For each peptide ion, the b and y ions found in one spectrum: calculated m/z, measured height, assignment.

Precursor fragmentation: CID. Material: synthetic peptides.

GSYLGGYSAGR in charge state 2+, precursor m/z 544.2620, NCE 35
175.119/0.01 y1
232.140/0.08 y2
277.140/0.02 y5²⁺
303.178/0.12 y3
308.124/0.19 b3
334.162/0.01 y7²⁺
390.210/0.17 y4
421.208/0.25 b4
472.235/0.16 y9²⁺
478.230/0.11 b5
515.751/0.01 y10²⁺
535.251/0.33 b6
553.273/0.09 y5
610.294/0.25 y6
667.316/1.00 y7
698.314/0.08 b7
780.400/0.21 y8
785.346/0.07 b8
856.384/0.08 b9
913.405/0.01 b10
943.463/0.02 y9
1030.495/0.01 y10

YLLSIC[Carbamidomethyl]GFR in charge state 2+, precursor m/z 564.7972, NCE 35
175.119/0.01 y1
270.123/0.01 y4²⁺
277.155/0.46 b2
322.187/0.02 y2
326.665/0.01 y5²⁺
370.181/0.01 y6²⁺
379.209/0.11 y3
390.239/0.15 b3
426.723/0.16 y7²⁺
477.271/0.12 b4
483.266/0.02 y8²⁺
539.240/0.42 y4
590.355/0.08 b5
652.324/0.24 y5
739.356/0.62 y6
750.385/0.04 b6
807.407/0.01 b7
852.440/1.00 y7
954.475/0.02 b8
965.524/0.02 y8

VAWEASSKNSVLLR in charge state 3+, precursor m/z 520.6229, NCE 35
171.113/0.07 b2
175.119/0.01 y1
201.147/0.01 y3²⁺
250.681/0.01 y4²⁺
288.203/0.03 y2
294.197/0.01 y5²⁺
351.219/0.01 y6²⁺
357.192/0.03 b3
401.287/0.25 y3
415.266/0.01 y7²⁺
430.219/0.11 b8²⁺
486.235/0.05 b4
487.241/0.08 b9²⁺
500.355/0.11 y4
502.298/0.11 y9²⁺
530.757/0.08 b10²⁺
537.817/0.08 y10²⁺
557.272/0.06 b5
580.291/0.11 b11²⁺
587.388/0.06 y5
602.338/0.12 y11²⁺
636.833/0.03 b12²⁺
644.304/0.05 b6
693.375/0.01 b13²⁺
695.378/1.00 y12²⁺
701.430/0.10 y6
730.896/0.18 y13²⁺
731.336/0.18 b7
829.525/0.01 y7
859.431/0.02 b8
916.557/0.01 y8
973.474/0.01 b9
1060.506/0.02 b10
1074.627/0.01 y10
1159.574/0.01 b11
1272.658/0.01 b12

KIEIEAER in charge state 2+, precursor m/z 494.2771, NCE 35
175.119/0.06 y1
242.186/0.06 b2
304.162/0.01 y2
309.166/0.01 y5²⁺
371.229/0.05 b3
373.688/0.01 y6²⁺
375.199/0.13 y3
430.230/0.02 y7²⁺
504.241/0.13 y4
613.356/0.04 b5
617.325/0.31 y5
684.393/0.01 b6
746.368/1.00 y6
813.435/0.06 b7
859.452/0.70 y7

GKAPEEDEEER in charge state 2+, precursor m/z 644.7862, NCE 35
186.124/0.07 b2
257.161/0.17 b3
304.162/0.21 y2
433.204/0.02 y3
483.256/0.07 b5
516.709/0.18 y8²⁺
562.247/0.15 y4
612.299/0.15 b6
677.274/0.14 y5
727.326/0.09 b7
806.316/0.07 y6
856.368/0.05 b8
935.359/0.01 y7
985.411/0.08 b9
1032.412/1.00 y8
1103.449/0.33 y9
1114.453/0.04 b10

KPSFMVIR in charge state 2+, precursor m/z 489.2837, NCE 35
175.119/0.08 y1
226.155/0.13 b2
288.203/0.04 y2
296.152/0.03 b5²⁺
313.187/0.01 b3
333.194/0.02 y5²⁺
345.686/0.01 b6²⁺
387.271/0.05 y3
402.228/0.03 b7²⁺
425.236/0.60 y7²⁺
460.255/0.19 b4
518.312/0.09 y4
591.296/0.02 b5
665.380/0.13 y5
690.364/0.02 b6
752.412/0.41 y6
803.448/0.08 b7
849.465/1.00 y7

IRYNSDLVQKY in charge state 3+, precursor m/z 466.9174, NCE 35
182.081/0.15 y1
217.132/0.01 b3²⁺
219.621/0.01 y3²⁺
269.155/0.23 y4²⁺
270.192/0.04 b2
274.153/0.01 b4²⁺
310.176/0.11 y2
317.669/0.07 b5²⁺
325.697/0.28 y5²⁺
375.182/0.54 b6²⁺
383.211/0.07 y6²⁺
431.725/0.51 b7²⁺
438.235/1.00 y3
481.259/0.44 b8²⁺
537.303/0.82 y4
545.288/0.08 b9²⁺
547.299/0.07 b4
565.280/0.02 y9²⁺
609.336/0.26 b10²⁺
634.331/0.08 b5
643.330/0.01 y10²⁺
650.387/0.25 y5
749.358/0.29 b6
765.414/0.04 y6
852.446/0.01 y7
862.442/0.20 b7
961.510/0.02 b8
1089.569/0.03 b9

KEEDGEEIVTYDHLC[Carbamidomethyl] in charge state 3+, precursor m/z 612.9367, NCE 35
179.048/0.04 y1
215.099/0.01 y3²⁺
258.145/0.01 b2
280.122/0.01 b5²⁺
292.133/0.04 y2
344.643/0.01 b6²⁺
354.145/0.03 y5²⁺
387.187/0.01 b3
404.668/0.18 y6²⁺
409.164/0.03 b7²⁺
429.191/0.05 y3
454.203/0.23 y7²⁺
465.706/0.18 b8²⁺
502.214/0.03 b4
510.745/0.05 y8²⁺
515.240/0.51 b9²⁺
544.218/0.26 y4
559.236/0.03 b5
565.764/0.24 b10²⁺
575.266/0.03 y9²⁺
639.787/0.01 y10²⁺
647.296/0.09 b11²⁺
668.298/0.01 y11²⁺
688.278/0.04 b6
704.809/0.05 b12²⁺
707.282/0.43 y5
725.811/0.04 y12²⁺
773.339/0.10 b13²⁺
790.333/0.01 y13²⁺
808.329/0.72 y6
817.321/0.23 b7
829.881/1.00 b14²⁺
907.398/0.17 y7
930.405/0.35 b8
1020.482/0.01 y8
1029.474/0.09 b9
1130.521/0.01 b10
1149.525/0.01 y9